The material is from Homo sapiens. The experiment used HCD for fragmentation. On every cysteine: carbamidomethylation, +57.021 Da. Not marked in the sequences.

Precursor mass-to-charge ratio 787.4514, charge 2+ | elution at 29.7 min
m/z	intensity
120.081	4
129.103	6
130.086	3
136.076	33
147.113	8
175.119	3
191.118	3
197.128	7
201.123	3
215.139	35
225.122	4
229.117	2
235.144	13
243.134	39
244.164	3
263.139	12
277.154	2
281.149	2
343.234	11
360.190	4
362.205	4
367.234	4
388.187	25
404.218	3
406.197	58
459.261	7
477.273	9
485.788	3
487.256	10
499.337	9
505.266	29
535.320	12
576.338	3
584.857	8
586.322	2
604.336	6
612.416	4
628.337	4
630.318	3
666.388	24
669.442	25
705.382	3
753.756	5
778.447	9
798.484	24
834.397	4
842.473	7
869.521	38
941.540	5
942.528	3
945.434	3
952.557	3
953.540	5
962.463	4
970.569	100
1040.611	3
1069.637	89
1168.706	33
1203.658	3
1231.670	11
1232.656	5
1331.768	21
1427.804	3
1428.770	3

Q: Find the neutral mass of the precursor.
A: A neutral mass of 1572.888 Da follows from (m/z − 1.00728) × 2.

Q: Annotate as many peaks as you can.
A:
* 147.113 = y1
* 343.234 = y3
* 499.337 = y4
* 612.416 = y5
* 669.442 = y6
* 798.484 = y7
* 869.521 = y8
* 970.569 = y9
* 485.788 = y9^2+
* 1069.637 = y10
* 535.320 = y10^2+
* 1168.706 = y11
* 584.857 = y11^2+
* 1331.768 = y12
* 666.388 = y12^2+
* 243.134 = b2
* 406.197 = b3
* 505.266 = b4
* 604.336 = b5
* 705.382 = b6
* 1231.670 = b11
* 129.103 = y1-H2O
* 130.086 = y1-NH3
* 952.557 = y9-H2O
* 953.540 = y9-NH3
* 477.273 = y9-NH3^2+
* 576.338 = y11-NH3^2+
* 225.122 = b2-H2O
* 388.187 = b3-H2O
* 487.256 = b4-H2O
* 586.322 = b5-H2O
* 215.139 = a2
* 778.447 = p-H2O^2+
* 197.128 = int(PV)
* 201.123 = int(VT)
* 235.144 = int(YV-CO)
* 263.139 = int(YV)
* 277.154 = int(IY)
* 362.205 = int(YVV)
* 136.076 = imm(Y)

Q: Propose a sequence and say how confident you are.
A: EIYVVTAEGLRPVK (confidence 99%)

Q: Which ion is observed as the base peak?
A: The ion observed at m/z 970.569 is y9. It represents the last 9 residues (TAEGLRPVK), charge 1+.